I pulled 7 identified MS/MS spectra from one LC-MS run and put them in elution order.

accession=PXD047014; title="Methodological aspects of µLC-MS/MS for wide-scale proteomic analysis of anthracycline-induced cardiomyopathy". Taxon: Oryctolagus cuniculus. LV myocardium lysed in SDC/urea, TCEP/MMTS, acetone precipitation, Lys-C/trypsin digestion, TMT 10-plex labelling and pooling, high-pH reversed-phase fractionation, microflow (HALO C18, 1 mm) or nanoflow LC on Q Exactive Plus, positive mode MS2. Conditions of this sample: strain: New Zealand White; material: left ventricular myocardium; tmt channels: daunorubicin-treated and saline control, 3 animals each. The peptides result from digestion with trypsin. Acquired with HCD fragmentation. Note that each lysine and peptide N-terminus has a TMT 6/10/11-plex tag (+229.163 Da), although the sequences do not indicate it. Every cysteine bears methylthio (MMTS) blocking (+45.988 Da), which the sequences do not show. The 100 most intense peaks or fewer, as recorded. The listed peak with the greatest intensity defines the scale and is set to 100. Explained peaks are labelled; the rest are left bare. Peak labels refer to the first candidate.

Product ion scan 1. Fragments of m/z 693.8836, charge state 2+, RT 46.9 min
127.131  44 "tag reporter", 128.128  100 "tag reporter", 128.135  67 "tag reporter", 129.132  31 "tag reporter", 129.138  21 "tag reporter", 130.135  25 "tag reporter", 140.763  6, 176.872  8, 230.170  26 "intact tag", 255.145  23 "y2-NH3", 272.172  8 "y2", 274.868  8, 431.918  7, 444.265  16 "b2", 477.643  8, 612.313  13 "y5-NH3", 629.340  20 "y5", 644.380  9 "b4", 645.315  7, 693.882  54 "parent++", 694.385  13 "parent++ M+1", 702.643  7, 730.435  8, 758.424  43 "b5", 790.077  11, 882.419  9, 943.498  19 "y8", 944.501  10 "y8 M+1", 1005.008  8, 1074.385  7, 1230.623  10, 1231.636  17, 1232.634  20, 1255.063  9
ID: VDTVNPPYPR (confidence 90%)
Chemical formula: C60[13C]4H100N15[15N]O18

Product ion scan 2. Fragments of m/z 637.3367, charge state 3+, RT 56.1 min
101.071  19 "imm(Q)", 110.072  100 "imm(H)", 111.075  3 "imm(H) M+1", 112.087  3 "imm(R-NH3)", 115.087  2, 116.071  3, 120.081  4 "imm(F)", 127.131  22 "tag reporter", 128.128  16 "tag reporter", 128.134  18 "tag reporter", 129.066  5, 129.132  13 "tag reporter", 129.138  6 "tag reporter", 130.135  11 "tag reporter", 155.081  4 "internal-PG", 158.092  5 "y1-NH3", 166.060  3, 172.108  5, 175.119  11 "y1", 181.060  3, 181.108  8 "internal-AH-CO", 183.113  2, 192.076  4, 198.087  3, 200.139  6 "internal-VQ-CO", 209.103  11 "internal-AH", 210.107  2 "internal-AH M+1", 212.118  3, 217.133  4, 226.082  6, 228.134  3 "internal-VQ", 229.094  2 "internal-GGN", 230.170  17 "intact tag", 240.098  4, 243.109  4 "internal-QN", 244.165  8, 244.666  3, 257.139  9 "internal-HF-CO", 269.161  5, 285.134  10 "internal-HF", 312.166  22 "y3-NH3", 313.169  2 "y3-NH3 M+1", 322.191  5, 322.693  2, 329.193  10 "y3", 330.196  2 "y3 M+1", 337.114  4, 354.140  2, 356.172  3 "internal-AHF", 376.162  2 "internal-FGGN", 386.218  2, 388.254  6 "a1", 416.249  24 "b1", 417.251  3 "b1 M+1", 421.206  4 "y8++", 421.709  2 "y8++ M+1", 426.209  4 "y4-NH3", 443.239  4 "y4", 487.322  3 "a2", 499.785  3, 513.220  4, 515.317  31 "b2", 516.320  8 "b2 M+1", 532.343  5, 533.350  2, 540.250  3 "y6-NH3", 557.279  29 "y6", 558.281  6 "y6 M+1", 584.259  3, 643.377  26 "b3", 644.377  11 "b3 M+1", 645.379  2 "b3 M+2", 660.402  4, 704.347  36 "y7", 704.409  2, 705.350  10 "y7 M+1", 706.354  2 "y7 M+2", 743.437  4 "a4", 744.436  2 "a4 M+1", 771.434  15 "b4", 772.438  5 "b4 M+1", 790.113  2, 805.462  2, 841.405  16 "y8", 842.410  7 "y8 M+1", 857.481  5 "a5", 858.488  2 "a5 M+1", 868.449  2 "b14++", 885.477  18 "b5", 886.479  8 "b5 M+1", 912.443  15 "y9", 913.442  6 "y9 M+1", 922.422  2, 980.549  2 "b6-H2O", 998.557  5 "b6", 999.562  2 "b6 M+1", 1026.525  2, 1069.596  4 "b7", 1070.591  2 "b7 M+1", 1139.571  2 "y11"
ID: WVQQNIAHFGGNPGR (confidence 99%)
Chemical formula: C83[13C]4H129N26[15N]O22

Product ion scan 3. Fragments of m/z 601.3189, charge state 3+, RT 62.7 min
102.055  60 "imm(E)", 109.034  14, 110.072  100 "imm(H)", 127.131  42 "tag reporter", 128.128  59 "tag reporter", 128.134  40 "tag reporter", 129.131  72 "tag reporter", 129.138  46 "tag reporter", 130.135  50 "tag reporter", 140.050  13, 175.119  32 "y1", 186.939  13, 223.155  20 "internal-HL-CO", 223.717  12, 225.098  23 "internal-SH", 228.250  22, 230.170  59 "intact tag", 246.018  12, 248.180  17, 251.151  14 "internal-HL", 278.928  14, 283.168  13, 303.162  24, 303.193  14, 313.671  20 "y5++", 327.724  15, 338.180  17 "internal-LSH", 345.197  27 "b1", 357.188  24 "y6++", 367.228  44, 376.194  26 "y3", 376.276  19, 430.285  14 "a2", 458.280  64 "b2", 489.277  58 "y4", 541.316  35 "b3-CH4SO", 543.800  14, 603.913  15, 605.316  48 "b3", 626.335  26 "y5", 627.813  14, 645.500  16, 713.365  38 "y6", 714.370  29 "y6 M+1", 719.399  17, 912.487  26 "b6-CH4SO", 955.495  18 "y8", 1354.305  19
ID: DIM[+15.9949]LEELSHLSNR (confidence 99%)
Chemical formula: C73[13C]4H129N20[15N]O26S

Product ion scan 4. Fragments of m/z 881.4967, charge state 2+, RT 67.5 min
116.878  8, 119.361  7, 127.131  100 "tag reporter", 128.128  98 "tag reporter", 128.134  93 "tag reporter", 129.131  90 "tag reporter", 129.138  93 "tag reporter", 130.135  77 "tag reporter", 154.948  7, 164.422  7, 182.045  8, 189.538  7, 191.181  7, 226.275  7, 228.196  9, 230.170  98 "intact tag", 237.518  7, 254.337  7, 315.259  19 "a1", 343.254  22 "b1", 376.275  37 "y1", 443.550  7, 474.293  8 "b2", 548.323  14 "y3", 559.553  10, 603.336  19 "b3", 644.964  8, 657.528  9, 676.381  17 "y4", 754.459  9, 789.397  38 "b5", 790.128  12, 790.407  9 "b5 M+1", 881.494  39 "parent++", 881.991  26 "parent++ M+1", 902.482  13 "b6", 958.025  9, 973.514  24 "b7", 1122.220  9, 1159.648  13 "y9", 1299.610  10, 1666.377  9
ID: LMEADIAIQGDK (confidence 99%)
Chemical formula: C71[13C]8H134N16[15N]2O24S

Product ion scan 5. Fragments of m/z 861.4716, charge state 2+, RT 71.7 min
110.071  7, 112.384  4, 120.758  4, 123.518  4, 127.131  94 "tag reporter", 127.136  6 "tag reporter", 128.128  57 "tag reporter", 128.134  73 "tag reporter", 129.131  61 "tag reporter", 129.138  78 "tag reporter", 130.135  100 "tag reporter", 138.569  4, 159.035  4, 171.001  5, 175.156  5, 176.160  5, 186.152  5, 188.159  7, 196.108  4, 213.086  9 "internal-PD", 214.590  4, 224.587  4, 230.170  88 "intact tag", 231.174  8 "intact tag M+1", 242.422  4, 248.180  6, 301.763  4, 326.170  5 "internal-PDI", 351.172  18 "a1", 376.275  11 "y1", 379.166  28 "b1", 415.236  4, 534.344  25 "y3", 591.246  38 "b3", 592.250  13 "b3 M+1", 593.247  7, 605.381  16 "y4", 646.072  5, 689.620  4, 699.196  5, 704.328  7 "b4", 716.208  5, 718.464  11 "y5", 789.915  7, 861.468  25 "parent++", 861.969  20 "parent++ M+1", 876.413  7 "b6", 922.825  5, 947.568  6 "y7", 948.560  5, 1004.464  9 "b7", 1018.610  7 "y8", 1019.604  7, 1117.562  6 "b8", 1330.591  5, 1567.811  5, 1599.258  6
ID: CPDIATQLAGTK (confidence 99%)
Chemical formula: C68[13C]8H130N16[15N]2O22S2

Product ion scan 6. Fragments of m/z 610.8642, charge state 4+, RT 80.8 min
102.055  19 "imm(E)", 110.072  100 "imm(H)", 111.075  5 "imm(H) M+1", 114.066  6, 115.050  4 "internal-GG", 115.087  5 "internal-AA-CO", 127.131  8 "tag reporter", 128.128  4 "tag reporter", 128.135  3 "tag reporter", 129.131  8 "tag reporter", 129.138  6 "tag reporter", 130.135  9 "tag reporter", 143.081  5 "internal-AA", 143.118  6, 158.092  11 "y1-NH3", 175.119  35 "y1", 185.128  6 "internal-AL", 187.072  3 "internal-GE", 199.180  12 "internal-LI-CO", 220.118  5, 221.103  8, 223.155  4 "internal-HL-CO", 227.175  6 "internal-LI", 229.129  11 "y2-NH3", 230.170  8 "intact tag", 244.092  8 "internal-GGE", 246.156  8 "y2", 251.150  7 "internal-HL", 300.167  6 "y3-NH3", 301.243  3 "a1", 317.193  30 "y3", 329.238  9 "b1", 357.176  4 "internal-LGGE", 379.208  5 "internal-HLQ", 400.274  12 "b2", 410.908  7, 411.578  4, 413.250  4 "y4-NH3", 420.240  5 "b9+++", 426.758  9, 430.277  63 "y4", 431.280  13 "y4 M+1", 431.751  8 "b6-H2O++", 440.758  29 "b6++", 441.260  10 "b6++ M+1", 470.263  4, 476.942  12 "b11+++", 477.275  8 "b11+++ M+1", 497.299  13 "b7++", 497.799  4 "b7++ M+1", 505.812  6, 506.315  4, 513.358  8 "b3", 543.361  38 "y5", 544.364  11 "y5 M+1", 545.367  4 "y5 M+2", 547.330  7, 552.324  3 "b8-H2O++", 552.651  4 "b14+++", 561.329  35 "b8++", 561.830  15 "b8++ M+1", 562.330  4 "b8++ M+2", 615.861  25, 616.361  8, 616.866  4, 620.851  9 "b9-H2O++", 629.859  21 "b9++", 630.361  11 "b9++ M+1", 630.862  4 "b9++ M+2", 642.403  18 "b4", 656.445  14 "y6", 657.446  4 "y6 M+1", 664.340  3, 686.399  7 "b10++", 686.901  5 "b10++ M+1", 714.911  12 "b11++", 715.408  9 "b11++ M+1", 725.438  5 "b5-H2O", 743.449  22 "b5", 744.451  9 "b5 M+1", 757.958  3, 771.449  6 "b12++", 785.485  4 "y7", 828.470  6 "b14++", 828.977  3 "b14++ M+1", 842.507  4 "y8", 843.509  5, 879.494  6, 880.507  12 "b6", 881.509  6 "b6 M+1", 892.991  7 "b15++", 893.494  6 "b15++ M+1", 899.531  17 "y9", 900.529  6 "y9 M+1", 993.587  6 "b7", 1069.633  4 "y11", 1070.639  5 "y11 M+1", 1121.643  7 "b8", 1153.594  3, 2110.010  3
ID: VALETHLQHLGLGGELILAAR (confidence 99%)
Chemical formula: C107[13C]4H187N30[15N]O30

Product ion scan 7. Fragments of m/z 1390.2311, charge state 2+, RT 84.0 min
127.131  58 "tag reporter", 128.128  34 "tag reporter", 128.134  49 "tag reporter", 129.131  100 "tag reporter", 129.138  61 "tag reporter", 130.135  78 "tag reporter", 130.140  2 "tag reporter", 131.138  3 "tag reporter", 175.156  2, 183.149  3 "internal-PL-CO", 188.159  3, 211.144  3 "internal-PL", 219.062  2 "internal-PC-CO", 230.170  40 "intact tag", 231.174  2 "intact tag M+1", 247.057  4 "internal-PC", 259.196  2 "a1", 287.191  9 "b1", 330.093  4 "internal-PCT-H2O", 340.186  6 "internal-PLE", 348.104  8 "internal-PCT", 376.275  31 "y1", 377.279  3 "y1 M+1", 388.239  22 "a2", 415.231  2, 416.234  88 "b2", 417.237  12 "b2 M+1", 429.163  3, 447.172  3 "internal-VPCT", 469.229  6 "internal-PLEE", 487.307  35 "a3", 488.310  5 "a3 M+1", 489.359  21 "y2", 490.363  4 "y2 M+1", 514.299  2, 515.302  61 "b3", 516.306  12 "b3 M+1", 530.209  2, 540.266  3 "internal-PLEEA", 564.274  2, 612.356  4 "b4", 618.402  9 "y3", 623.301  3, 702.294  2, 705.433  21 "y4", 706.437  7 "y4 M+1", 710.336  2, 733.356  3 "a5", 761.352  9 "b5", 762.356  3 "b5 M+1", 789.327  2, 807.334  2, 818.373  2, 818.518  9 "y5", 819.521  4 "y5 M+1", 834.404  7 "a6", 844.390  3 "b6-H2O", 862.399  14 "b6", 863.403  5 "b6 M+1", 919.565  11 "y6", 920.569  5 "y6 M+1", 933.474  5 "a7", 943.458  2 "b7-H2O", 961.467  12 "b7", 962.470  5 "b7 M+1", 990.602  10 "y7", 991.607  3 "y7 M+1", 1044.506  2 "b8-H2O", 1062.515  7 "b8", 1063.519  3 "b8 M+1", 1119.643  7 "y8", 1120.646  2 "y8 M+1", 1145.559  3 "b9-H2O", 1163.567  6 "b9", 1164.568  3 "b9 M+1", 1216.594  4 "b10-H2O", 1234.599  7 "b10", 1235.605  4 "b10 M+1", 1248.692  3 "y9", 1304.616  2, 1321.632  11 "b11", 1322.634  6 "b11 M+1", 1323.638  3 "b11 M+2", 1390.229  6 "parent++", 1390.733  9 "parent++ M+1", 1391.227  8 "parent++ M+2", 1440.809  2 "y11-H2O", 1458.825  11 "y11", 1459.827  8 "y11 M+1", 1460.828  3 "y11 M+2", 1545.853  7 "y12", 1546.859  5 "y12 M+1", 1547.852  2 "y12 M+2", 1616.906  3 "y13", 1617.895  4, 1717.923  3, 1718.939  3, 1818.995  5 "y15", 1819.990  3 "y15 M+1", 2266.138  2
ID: GEVPCTVTTASPLEEATLSELK (confidence 99%)
Chemical formula: C114[13C]8H205N25[15N]2O41S2